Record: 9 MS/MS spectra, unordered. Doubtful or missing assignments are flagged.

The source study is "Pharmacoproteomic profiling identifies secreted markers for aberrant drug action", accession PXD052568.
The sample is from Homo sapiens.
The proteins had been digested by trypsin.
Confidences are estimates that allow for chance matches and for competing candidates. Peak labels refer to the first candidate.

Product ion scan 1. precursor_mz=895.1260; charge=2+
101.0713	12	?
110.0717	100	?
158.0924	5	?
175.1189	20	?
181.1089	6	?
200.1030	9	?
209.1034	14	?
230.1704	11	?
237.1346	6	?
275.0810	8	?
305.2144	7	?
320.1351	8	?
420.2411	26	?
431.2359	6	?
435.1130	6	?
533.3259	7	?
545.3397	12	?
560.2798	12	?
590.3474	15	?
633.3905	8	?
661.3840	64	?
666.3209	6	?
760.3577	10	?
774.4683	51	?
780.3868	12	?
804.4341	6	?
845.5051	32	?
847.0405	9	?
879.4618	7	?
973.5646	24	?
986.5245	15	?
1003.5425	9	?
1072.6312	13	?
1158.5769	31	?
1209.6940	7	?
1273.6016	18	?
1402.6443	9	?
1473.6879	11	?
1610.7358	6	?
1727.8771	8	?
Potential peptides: not identified
Precursor neutral mass: 1788.237 Da

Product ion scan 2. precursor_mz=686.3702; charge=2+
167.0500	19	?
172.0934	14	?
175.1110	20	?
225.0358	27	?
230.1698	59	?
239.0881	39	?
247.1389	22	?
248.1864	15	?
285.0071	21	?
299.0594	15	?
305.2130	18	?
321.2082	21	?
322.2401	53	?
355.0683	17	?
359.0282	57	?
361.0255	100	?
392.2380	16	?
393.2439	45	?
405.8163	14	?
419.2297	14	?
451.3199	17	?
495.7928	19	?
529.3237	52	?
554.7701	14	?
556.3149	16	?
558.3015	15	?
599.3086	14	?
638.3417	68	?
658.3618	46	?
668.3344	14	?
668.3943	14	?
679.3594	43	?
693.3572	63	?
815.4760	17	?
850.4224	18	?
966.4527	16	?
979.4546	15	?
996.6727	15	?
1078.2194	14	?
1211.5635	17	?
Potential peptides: none found
Precursor neutral mass: 1370.726 Da

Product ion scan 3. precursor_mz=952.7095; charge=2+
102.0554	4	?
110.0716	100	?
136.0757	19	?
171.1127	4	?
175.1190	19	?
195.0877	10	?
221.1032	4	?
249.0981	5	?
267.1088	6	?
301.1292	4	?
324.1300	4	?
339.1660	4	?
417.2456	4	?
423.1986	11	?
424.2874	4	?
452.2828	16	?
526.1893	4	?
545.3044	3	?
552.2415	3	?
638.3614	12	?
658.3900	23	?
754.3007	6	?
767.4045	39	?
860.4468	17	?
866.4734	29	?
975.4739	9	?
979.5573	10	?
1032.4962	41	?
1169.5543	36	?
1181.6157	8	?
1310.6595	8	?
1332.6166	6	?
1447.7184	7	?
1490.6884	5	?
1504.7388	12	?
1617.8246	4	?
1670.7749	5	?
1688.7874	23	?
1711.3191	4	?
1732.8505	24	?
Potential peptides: not identified
Precursor neutral mass: 1903.404 Da

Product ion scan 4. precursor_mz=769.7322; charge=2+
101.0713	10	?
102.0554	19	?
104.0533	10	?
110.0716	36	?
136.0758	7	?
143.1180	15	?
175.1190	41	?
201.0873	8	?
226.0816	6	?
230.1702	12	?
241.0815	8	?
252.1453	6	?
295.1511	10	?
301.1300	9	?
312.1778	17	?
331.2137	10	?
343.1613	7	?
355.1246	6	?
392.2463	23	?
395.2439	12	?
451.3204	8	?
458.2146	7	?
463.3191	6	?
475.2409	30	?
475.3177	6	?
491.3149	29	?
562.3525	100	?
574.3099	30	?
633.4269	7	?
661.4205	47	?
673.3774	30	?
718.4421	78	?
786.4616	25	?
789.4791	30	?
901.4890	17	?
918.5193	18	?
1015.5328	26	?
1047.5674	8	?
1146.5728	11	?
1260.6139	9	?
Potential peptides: no reliable match
Precursor neutral mass: 1537.450 Da

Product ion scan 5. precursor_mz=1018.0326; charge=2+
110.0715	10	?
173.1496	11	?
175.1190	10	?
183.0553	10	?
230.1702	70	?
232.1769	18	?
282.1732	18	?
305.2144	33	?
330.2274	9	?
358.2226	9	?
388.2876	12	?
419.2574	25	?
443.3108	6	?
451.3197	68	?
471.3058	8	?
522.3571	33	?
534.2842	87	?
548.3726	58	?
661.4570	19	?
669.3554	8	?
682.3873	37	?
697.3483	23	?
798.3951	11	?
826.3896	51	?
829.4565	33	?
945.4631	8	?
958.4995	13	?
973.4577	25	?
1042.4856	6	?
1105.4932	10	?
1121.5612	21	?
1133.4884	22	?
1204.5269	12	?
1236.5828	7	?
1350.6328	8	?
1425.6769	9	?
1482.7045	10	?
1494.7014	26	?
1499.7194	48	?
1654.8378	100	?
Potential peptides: no confident match
Precursor neutral mass: 2034.051 Da

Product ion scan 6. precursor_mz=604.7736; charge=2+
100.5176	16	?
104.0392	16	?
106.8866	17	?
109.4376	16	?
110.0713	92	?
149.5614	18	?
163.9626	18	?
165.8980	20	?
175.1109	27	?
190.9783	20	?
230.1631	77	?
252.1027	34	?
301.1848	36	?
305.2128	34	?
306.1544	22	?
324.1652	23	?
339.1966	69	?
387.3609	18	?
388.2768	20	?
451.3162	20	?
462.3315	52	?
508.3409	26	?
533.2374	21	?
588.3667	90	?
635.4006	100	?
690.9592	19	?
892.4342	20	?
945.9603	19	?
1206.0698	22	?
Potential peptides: no confident match
Precursor neutral mass: 1207.533 Da

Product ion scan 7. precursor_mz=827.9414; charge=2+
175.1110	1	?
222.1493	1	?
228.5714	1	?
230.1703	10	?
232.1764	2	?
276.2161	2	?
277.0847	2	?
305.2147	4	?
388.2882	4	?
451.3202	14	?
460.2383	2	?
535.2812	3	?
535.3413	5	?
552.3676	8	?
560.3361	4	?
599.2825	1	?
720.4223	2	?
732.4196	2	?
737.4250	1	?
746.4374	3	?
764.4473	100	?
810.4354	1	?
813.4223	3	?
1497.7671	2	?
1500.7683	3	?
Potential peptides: unknown
Precursor neutral mass: 1653.868 Da

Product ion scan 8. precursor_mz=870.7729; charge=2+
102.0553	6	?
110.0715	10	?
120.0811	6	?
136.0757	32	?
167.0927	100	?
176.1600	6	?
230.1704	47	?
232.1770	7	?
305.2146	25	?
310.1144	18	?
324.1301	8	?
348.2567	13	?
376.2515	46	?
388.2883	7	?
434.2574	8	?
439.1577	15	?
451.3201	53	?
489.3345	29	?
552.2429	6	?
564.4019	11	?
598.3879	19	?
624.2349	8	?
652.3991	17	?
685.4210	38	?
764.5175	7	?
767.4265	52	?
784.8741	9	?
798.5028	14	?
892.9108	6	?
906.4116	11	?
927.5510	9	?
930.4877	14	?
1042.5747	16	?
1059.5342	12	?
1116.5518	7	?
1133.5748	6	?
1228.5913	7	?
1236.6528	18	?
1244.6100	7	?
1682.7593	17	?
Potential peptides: not identified
Precursor neutral mass: 1739.531 Da

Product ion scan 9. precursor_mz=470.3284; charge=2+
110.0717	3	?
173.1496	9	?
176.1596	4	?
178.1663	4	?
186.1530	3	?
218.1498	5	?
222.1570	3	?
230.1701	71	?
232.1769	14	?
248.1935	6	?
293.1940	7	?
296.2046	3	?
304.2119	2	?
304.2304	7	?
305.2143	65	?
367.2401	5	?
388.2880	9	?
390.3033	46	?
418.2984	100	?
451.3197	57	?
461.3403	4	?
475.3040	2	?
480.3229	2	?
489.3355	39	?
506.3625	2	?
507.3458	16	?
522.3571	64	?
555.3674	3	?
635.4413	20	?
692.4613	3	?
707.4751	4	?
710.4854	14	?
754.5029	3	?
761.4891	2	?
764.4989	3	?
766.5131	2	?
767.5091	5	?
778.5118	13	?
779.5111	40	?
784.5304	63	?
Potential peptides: none found
Precursor neutral mass: 938.642 Da